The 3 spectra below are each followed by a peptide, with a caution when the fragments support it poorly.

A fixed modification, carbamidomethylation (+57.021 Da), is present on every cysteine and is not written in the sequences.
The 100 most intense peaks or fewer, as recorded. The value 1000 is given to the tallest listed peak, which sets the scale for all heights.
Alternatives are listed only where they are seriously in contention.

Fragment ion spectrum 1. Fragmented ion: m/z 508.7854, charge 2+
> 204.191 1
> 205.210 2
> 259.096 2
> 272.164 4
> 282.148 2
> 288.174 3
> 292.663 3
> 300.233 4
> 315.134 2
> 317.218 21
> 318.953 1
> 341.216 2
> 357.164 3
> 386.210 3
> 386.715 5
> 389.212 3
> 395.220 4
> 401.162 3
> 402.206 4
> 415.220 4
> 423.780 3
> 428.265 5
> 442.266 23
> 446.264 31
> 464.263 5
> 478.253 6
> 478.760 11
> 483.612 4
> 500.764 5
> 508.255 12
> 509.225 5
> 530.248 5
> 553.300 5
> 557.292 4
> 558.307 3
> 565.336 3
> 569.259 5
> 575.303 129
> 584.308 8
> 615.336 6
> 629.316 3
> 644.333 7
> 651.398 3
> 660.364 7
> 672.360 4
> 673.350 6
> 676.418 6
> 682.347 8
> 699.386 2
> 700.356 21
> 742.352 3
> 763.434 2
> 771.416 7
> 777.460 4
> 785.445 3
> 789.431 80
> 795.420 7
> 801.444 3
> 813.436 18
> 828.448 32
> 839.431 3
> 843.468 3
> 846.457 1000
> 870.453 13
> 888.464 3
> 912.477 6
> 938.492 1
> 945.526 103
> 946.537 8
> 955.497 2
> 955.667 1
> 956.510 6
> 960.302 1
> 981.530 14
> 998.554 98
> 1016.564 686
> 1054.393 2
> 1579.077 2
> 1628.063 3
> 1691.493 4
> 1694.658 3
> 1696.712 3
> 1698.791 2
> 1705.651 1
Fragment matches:
m/z 317.218: y3+
m/z 395.220: y6++
m/z 415.220: y7-NH3++
m/z 442.266: b4+
m/z 446.264: y4+
m/z 464.263: y8-H2O++
m/z 530.248: internal-GK(hib)EE
m/z 553.300: b5-H2O+
m/z 557.292: y5-H2O+
m/z 575.303: y5+
m/z 672.360: a6+
m/z 682.347: b6-H2O+
m/z 700.356: b6+
m/z 785.445: a7+
m/z 789.431: y6+
m/z 795.420: b7-H2O+
m/z 813.436: b7+
m/z 828.448: y7-H2O+
m/z 846.457: y7+
m/z 870.453: b8+
m/z 945.526: y8+
m/z 946.537: y8+ isotope
m/z 1016.564: prec+
Top candidate: AVGK(hib)EELGK (90%)
Chemical formula: C44H77N11O16
Intensity explained: 87%
Cleavages seen: 8 of 8
Measured neutral mass: 1015.556 Da

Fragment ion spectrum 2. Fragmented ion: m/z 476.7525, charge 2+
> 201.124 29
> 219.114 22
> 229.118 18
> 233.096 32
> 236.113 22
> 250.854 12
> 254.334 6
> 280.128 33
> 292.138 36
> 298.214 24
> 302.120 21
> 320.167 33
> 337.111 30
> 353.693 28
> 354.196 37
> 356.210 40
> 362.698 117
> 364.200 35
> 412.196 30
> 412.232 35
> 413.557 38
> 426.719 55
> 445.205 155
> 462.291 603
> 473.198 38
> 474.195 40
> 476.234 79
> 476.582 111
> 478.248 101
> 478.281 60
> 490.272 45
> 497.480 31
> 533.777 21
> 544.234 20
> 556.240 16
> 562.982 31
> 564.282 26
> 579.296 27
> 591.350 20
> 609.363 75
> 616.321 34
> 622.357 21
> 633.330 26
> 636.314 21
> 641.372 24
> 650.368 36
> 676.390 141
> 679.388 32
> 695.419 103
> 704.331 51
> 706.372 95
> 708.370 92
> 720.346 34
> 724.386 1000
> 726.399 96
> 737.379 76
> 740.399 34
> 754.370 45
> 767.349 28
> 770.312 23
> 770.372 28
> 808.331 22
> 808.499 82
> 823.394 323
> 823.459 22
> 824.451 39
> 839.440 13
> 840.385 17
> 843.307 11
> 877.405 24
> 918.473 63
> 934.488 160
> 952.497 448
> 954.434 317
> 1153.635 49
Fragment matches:
m/z 201.124: a2+
m/z 229.118: b2+
m/z 353.693: y5-H2O++
m/z 362.698: y5++
m/z 412.232: y6++
m/z 462.291: y3+
m/z 473.198: b4-H2O+
m/z 591.350: y4-H2O+
m/z 609.363: y4+
m/z 706.372: y5-H2O+
m/z 724.386: y5+
m/z 823.459: y6+
m/z 952.497: prec+
Top candidate: EVDFTK(hib)K (70%) / EVDFTKK(hib) (20%)
The doubt is over which residue is modified.
Measured neutral mass: 951.490 Da

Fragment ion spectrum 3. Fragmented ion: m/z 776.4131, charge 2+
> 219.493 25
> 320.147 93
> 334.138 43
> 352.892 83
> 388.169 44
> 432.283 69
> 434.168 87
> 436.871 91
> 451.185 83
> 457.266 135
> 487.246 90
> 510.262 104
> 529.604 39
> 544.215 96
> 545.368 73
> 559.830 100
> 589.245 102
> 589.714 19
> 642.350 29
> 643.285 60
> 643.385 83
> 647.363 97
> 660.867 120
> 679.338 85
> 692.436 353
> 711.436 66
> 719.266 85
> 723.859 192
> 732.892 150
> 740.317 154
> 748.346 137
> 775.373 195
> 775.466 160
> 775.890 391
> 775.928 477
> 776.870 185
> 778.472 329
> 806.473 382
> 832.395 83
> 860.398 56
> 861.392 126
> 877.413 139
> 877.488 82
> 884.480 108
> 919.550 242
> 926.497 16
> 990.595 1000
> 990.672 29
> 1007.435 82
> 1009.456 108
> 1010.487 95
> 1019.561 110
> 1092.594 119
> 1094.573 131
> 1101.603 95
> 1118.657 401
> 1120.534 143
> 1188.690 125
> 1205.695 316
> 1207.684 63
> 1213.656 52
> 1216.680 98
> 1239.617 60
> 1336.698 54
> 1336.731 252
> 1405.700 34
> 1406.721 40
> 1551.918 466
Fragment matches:
m/z 432.283: y3+
m/z 434.168: b5+
m/z 544.215: b6-H2O+
m/z 545.368: y4+
m/z 559.830: y9++
m/z 692.436: y5+
m/z 732.892: y13++
m/z 806.473: y6+
m/z 832.395: a9+
m/z 860.398: b9+
m/z 919.550: y7+
m/z 990.595: y8+
m/z 1118.657: y9+
m/z 1120.534: b11+
m/z 1205.695: y10+
m/z 1336.731: y11+
Top candidate: SGAMSQALNFIKAK(hib) (45%) / SGAMSQALNFIK(hib)AK (40%)
The doubt is over which residue is modified.
Measured neutral mass: 1550.812 Da

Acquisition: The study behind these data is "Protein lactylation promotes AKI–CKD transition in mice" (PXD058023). In terms of species, the sample is from Mus musculus. The study asks whether protein lactylation drives the transition from acute kidney injury to chronic kidney disease in mice. Severe and moderate ischemic AKI models (35 or 25 min bilateral renal ischemia) were compared, and the lactylome of kidney tissue was profiled over time after injury. Digestion enzyme: trypsin. What were the spectra measured on? timsTOF Pro. These are deconvoluted peaks, so an ion of higher charge, the precursor included, can appear at its 1+ m/z.